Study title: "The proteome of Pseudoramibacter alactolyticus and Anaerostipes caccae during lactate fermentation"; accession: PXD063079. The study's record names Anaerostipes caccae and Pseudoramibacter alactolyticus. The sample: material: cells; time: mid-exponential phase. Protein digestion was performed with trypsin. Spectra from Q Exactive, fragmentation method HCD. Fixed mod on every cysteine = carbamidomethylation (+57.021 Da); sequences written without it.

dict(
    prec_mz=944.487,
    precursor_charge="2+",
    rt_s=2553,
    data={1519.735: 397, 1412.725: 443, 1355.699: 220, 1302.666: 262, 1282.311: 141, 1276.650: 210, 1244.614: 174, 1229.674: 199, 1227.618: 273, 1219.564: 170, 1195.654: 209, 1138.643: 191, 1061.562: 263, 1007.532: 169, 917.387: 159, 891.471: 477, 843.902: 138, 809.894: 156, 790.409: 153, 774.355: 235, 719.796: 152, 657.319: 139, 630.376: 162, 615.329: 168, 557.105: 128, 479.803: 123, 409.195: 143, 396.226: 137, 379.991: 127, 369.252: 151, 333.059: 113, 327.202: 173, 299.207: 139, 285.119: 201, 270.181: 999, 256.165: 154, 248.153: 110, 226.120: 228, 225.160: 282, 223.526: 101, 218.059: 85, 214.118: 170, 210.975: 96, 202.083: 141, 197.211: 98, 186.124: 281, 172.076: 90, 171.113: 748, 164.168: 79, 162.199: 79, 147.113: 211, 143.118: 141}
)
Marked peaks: no assignments
Best candidate: unassigned